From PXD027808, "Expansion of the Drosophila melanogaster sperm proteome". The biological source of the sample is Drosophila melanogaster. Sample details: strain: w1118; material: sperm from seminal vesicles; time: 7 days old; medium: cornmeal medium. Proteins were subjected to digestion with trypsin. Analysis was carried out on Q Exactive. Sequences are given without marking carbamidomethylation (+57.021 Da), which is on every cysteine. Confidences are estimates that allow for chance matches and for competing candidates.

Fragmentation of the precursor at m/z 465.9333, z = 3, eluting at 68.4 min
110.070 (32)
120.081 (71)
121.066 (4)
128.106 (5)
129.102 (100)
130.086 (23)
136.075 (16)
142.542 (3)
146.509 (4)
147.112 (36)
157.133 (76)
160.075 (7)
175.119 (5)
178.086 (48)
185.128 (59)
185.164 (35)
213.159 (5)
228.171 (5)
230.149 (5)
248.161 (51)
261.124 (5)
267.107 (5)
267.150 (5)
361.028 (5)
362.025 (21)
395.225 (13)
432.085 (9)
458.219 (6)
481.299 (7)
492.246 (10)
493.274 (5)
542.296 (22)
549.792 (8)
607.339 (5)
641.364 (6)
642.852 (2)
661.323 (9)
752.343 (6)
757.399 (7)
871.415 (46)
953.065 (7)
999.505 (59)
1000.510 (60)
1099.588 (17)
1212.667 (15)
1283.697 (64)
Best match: LALVKDDVFFTK
Confidence: 0.99
Other contenders: none in contention
Modified residues: none
Formula: C67H106N14O18
Calculated monoisotopic mass: 1394.7810 Da
Error: -2.1 ppm
Intensity explained: 67%
Backbone bonds with an ion: 9 of 11
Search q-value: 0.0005
Organism: Drosophila melanogaster
Labelled peaks: 120.081 = Imm-F, 129.102 = y1-H2O, 130.086 = y1-NH3, 147.112 = y1, 157.133 = a2, 185.128 = b2, 185.164 = int. LV-CO, 213.159 = int. LV, 228.171 = int. VK, 230.149 = y2-H2O, 248.161 = y2, 395.225 = y3, 542.296 = y4, 549.792 = y9(2+), 641.364 = y5, 871.415 = y7, 999.505 = y8, 1000.510 = y8 iso1